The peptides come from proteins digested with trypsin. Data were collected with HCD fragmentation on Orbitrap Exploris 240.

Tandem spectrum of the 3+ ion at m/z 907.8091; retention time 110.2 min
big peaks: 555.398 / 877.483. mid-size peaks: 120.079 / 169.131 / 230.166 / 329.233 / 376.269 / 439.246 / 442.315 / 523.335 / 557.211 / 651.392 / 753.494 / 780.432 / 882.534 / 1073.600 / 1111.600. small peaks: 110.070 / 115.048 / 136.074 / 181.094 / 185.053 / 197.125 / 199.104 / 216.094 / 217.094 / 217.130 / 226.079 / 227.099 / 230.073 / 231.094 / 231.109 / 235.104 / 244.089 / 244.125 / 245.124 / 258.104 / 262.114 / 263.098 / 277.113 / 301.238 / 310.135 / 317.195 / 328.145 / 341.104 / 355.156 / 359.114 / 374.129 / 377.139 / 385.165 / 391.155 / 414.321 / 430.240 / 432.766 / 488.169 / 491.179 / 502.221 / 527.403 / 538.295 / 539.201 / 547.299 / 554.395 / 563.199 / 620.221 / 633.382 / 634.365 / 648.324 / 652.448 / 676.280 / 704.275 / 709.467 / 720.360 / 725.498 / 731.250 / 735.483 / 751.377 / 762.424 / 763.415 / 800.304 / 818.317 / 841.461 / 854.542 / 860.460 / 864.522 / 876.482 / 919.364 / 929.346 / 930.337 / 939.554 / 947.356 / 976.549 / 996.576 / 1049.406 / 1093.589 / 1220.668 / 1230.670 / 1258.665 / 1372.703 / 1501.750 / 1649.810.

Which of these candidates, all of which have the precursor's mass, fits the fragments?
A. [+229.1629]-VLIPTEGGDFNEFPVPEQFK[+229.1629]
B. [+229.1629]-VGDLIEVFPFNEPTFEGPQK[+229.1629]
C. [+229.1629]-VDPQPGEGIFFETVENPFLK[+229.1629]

A: [+229.1629]-VLIPTEGGDFNEFPVPEQFK[+229.1629]. The b and y ion matches total 20 for A, 2 for B and 3 for C.

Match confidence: 99%
Identified fragments: 115.048 (int(GG)); 120.079 (imm(F)); 169.131 (int(PV-CO)); 181.094 (int(PT-H2O)); 197.125 (int(PV)); 199.104 (int(PT)); 216.094 (int(NE-CO)); 217.130 (int(FP-CO)); 226.079 (int(NE-H2O)); 227.099 (int(PE)); 230.073 (int(GGD)); 230.166 (tag ion); 231.094 (int(TE)); 235.104 (int(DF-CO)); 244.089 (int(NE)); 245.124 (int(FP)); 258.104 (int(EQ)); 262.114 (int(FN)); 263.098 (int(DF)); 277.113 (int(EF)); 301.238 (a1); 310.135 (int(PTE-H2O)); 328.145 (int(PTE)); 329.233 (b1); 355.156 (int(PEQ)); 359.114 (int(EGGD)); 376.269 (y1); 377.139 (int(DFN)); 385.165 (int(PTEG)); 391.155 (int(FNE)); 414.321 (a2); 430.240 (y5-H2O²⁺); 439.246 (y5²⁺); 442.315 (b2); 502.221 (int(PEQF)); 523.335 (y2); 527.403 (a3); 555.398 (b3); 557.211 (int(PTEGGD)); 633.382 (y3-H2O); 634.365 (y3-NH3); 651.392 (y3); 652.448 (b4); 725.498 (a5); 735.483 (b5-H2O); 753.494 (b5); 762.424 (y4-H2O); 780.432 (y4); 854.542 (a6); 860.460 (y5-NH3); 864.522 (b6-H2O); 877.483 (y5); 882.534 (b6); 939.554 (b7); 976.549 (y6); 996.576 (b8); 1073.600 (y7); 1093.589 (b9-H2O); 1111.600 (b9); 1220.668 (y8); 1230.670 (a10); 1258.665 (b10); 1372.703 (b11); 1501.750 (b12)